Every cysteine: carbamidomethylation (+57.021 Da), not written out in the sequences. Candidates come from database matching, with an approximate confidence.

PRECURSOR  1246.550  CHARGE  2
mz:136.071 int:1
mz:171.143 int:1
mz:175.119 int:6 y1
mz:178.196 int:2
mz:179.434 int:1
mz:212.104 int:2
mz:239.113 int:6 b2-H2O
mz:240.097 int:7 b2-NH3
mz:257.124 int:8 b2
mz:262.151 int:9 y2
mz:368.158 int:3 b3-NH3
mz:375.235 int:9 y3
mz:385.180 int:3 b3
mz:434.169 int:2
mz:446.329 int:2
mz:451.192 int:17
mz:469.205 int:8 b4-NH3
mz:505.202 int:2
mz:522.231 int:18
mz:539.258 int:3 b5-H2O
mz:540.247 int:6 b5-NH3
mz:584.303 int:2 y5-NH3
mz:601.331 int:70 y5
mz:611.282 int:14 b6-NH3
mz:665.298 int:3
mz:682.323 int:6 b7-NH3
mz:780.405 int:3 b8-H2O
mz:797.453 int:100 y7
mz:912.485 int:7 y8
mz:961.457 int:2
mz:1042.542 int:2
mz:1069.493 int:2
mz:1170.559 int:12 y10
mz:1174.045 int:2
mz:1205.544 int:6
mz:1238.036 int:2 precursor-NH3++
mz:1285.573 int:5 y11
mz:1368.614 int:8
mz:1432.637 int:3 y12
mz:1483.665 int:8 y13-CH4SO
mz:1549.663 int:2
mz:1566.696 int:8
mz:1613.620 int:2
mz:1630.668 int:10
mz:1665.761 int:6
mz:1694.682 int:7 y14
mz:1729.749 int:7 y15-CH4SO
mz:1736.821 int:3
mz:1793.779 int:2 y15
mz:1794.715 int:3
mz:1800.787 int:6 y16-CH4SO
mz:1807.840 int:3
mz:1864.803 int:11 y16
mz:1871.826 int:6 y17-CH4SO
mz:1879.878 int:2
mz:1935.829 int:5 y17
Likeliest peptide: QQQTAAAVM[+15.9949]DM[+15.9949]DEEDPVPEISR
Conf.: 99%
Calculated monoisotopic mass: 2491.0843 Da; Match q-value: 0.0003

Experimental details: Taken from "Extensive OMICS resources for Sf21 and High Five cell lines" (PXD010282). Organisms in this study: Spodoptera frugiperda and Trichoplusia ni. Conditions of this sample: strain: High Five; material: cells; extract: tryptic peptides, high pH reversed-phase prefractionated; method: MaxQuant Andromeda peak list, HCD FTMS. The proteins had been digested by trypsin. These are deconvoluted peaks, so an ion of higher charge, the precursor included, can appear at its 1+ m/z.